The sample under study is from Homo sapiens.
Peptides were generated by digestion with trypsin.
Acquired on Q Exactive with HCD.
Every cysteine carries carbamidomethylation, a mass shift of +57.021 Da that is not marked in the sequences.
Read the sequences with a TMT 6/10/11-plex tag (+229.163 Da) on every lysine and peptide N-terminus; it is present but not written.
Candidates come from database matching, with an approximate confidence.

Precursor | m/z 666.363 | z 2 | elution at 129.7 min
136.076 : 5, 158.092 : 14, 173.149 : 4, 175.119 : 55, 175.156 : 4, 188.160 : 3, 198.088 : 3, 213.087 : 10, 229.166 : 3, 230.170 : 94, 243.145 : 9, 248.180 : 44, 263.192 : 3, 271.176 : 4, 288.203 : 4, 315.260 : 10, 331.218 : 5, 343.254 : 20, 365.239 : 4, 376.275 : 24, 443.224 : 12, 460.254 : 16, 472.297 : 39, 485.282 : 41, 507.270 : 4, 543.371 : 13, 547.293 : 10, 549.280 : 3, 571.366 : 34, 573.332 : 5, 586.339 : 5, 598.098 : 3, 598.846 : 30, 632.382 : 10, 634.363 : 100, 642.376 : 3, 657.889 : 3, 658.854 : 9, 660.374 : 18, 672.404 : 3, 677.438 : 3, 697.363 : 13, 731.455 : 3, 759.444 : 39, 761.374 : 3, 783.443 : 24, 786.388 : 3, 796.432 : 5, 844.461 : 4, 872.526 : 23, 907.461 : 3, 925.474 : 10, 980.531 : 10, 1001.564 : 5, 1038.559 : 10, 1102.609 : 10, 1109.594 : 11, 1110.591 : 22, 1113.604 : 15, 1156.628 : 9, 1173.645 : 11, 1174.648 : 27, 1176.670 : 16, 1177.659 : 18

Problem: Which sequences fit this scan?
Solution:
  LEVPDM(ox)NIR (99%)

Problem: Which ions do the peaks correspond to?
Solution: 158.092 is y(1)-NH3; 175.119 is y(1); 230.170 is tag ion; 271.176 is y(2)-NH3; 288.203 is y(2); 315.260 is a(1); 343.254 is b(1); 472.297 is b(2); 485.282 is y(4)-CH4SO; 543.371 is a(3); 549.280 is y(4); 571.366 is b(3); 634.363 is parent-CH4SO++; 697.363 is y(6)-CH4SO; 783.443 is b(5); 796.432 is y(7)-CH4SO; 925.474 is y(8)-CH4SO

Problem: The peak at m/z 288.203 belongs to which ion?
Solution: Peak at m/z 288.203, assigned y(2): the last 2 residues (IR), charge 1+.

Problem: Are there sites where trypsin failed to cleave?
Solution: Zero missed sites.